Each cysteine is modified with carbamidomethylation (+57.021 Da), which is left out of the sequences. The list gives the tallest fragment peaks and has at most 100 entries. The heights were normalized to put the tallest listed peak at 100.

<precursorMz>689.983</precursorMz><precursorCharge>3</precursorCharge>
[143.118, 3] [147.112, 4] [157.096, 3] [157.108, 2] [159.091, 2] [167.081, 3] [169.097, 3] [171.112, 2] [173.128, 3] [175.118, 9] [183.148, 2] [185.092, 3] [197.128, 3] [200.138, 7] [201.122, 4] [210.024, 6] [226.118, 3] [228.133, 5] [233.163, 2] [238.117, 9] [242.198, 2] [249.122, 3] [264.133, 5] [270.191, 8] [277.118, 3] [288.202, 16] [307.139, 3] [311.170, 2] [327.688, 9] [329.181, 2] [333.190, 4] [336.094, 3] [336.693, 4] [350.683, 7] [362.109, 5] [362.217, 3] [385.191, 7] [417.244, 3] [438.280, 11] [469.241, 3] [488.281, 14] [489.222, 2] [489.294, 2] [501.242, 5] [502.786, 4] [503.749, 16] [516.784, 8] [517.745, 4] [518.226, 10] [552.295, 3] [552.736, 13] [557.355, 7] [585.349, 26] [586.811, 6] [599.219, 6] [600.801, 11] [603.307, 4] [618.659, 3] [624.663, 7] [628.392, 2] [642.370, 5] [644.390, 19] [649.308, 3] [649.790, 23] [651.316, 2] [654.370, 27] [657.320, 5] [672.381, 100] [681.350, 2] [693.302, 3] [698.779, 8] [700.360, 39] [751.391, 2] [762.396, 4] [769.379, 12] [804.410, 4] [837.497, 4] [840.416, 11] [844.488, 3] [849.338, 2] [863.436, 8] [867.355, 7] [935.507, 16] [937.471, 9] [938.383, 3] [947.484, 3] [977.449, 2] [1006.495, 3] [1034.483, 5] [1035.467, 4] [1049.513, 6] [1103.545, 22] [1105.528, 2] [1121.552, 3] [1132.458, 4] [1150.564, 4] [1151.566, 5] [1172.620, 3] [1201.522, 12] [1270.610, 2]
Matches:
  RLPAFSPPS(+79.97)PAS(+79.97)PDAELR (prob. 0.99)
PTMs: phosphorylation on S9 and phosphorylation on S12
Formula: C85H136N24O32P2
Calculated mass: 2066.9228 Da
Intensity explained: 64%
Cleavages seen: 12 of 17
Protein: Undifferentiated embryonic cell transcription factor 1 (Utf1, Q6J1H4)
Location: 7-24
Observed mass: 2066.927 Da
Order not fixed by the main ion series: R1-L2, P3-A4, P7-S9, P10-A11
Peak identities: {"175.118": "y1", "288.202": "y2", "417.244": "y3", "488.281": "y4", "603.307": "y5", "700.360": "y6", "350.683": "y6^2", "867.355": "y7", "518.226": "y9^2", "698.779": "y12^2", "270.191": "b2", "438.280": "b4", "585.349": "b5", "672.381": "b6", "336.693": "b6^2", "157.108": "y1-H2O", "769.379": "y7-H3PO4", "385.191": "y7-H3PO4^2", "840.416": "y8-H3PO4", "937.471": "y9-H3PO4", "469.241": "y9-H3PO4^2", "552.736": "y10-H3PO4^2", "1201.522": "y11-H3PO4", "649.790": "y12-H3PO4^2", "693.302": "y13-H3PO4^2", "654.370": "b6-H2O", "327.688": "b6-H2O^2", "935.507": "b9-H3PO4", "516.784": "b10-H3PO4^2", "552.295": "b11-H3PO4^2", "242.198": "a2", "557.355": "a5", "644.390": "a6", "657.320": "precursor-H3PO4^3", "157.096": "internal SP-CO", "167.081": "internal SP-H2O", "169.097": "internal PA", "185.092": "internal SP", "336.094": "internal S(+79.97)PA", "362.109": "internal PPS(+79.97)"}

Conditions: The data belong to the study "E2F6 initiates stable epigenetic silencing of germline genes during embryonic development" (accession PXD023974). Organism of origin: Mus musculus. Sample details: strain: E14TG2a embryonic stem cells; material: nuclear extract; genotype: 3xHA-E2F6 expressing; treatment: anti-HA immunoprecipitation. Spectra were acquired on Q Exactive Plus.